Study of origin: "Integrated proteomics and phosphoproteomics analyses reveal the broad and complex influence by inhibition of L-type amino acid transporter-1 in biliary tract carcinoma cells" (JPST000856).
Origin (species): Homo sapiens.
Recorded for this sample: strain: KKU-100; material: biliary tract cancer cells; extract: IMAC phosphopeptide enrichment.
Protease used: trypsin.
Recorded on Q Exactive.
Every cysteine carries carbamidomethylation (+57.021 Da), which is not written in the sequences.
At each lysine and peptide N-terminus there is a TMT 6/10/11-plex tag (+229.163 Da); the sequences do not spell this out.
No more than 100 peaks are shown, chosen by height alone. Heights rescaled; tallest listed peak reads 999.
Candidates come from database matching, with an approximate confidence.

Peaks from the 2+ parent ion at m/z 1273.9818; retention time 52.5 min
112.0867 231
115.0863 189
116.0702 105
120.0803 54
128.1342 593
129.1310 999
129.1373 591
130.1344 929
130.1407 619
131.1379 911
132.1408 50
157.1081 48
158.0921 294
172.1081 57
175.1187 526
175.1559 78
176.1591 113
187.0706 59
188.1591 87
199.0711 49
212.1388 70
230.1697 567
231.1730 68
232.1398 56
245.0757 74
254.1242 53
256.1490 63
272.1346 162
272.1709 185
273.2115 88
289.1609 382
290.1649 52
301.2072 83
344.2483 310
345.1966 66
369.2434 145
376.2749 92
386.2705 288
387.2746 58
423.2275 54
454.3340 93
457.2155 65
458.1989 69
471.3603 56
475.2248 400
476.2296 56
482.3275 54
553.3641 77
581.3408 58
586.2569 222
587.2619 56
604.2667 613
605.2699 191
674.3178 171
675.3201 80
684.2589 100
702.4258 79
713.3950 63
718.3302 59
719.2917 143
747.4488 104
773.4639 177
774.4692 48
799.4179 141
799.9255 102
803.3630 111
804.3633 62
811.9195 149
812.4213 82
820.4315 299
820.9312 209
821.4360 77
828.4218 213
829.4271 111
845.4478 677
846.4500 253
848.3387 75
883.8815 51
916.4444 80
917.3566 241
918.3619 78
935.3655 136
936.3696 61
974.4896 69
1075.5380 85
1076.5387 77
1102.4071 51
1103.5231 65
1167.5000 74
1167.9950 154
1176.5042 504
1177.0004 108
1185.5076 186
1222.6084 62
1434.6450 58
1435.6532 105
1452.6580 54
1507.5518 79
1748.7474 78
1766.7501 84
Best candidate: RIACDEEFS(+79.97)DS(+79.97)EDEGEGGR 0.99
Calculated mass: 2545.9509 Da; Precursor mass error: -0.7 ppm; Intensity explained: 66%; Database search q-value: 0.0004; Source protein: Histone deacetylase 2 (HDAC2, Q92769); Position in protein: 414-432; Observed mass: 2545.949 Da; Order not fixed by the main ion series: I2-D5, F8-S11, G15-E16
Identified fragments: 175.1187 y(1), 232.1398 y(2), 289.1609 y(3), 475.2248 y(5), 604.2667 y(6), 719.2917 y(7), 848.3387 y(8), 386.2705 b(1), 845.4478 b(5), 974.4896 b(6), 1103.5231 b(7), 157.1081 y(1)-H2O, 158.0921 y(1)-NH3, 272.1346 y(3)-NH3, 457.2155 y(5)-H2O, 458.1989 y(5)-NH3, 586.2569 y(6)-H2O, 917.3566 y(9)-H3PO4, 482.3275 b(2)-NH3, 553.3641 b(3)-NH3, 713.3950 b(4)-NH3, 828.4218 b(5)-NH3, 1434.6450 b(10)-H3PO4, 471.3603 a(2), 1075.5380 a(7), 187.0706 int EG, 245.0757 int DE, 112.0867 R-NH3 immonium, 120.0803 F immonium, 230.1697 cleaved tag, 128.1342 tag reporter, 129.1310 tag reporter, 129.1373 tag reporter, 130.1344 tag reporter, 130.1407 tag reporter, 131.1379 tag reporter, 132.1408 tag reporter 13C, 231.1730 cleaved tag 13C, 290.1649 y(3) 13C, 387.2746 b(1) 13C, 476.2296 y(5) 13C, 587.2619 y(6)-H2O 13C, 605.2699 y(6) 13C, 829.4271 b(5)-NH3 13C, 846.4500 b(5) 13C, 918.3619 y(9)-H3PO4 13C, 1076.5387 a(7) 13C